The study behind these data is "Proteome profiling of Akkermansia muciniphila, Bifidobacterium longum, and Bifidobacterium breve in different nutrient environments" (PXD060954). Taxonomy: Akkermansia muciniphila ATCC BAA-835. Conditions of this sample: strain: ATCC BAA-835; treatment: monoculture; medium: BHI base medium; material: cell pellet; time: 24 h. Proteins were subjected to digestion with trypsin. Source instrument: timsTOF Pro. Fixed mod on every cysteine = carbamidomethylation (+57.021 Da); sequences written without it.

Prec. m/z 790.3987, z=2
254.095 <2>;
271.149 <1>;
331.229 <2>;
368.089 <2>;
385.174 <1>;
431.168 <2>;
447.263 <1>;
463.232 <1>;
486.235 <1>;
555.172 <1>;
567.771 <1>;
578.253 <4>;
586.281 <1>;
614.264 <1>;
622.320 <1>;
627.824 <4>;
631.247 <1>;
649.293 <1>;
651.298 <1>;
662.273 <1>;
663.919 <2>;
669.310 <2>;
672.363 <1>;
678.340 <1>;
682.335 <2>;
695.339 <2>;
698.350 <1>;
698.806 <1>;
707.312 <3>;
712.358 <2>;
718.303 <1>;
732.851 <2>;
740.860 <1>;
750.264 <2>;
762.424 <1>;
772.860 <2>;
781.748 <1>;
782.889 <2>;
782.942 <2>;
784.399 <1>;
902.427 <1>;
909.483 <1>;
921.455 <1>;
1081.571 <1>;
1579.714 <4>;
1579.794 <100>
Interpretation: (pyro)-QLTHDAGLTVDDIAK
ID confidence: good
Close rivals: none
Error: -3.9 ppm; Matched intensity: 67%; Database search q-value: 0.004; Source protein: Glycine dehydrogenase (decarboxylating) (gcvP, B2UNH4); Residues: 804-818; Taxon: Akkermansia muciniphila; Order not shown by the fragments: Q1-L2, G7-D11, I13-K15
Fragment ions: y3+ (331.229), b4+ (463.232), b11++ (567.771), b5+ (578.253), y12++ (627.824), b6+ (649.293), y13++ (678.340), b9-H2O+ (902.427), parent+ (1579.794)